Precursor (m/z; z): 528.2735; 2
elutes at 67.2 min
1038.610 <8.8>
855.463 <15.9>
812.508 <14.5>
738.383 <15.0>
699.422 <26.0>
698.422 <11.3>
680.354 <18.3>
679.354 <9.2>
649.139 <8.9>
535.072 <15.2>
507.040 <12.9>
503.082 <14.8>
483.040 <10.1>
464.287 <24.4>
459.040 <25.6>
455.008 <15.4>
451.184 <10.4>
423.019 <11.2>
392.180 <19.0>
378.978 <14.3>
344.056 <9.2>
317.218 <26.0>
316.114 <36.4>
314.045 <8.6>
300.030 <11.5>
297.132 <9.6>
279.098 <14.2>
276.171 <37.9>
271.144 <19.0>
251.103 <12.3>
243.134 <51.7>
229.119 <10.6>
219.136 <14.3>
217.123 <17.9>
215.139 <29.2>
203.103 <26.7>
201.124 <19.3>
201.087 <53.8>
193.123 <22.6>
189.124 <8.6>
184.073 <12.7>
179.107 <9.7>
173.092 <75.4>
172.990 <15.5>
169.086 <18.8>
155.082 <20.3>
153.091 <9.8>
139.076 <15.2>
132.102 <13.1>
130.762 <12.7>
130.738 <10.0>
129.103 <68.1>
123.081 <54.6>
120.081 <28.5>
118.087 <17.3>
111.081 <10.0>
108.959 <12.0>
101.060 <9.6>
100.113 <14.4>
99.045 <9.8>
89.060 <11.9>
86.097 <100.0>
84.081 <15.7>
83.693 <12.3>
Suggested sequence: AEDYIFKAV
ID confidence: 99%
PTMs: none; Matched intensity: 32%; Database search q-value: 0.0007; Organism: Homo sapiens; Order not shown by the fragments: A1-E2, Y4-I5
Assigned peaks:
* 86.097 = imm. L/I
* 173.092 = a2
* 201.087 = b2
* 316.114 = b3
* 120.081 = imm. F
* 317.218 = y3
* 464.287 = y4
* 392.180 = int. DYI
* 118.087 = y1
* 855.463 = y7
* 84.081 = imm. K-NH3
* 189.124 = y2

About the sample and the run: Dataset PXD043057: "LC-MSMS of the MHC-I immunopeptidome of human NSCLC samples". Origin (species): Homo sapiens. The sample: material: lung tumor tissue; clinical group: non-small cell lung carcinoma; extract: MHC class I immunoprecipitation (W6/32), eluted peptides. Take into account that no protease digestion was applied to these peptides. These spectra were measured on orbitrap.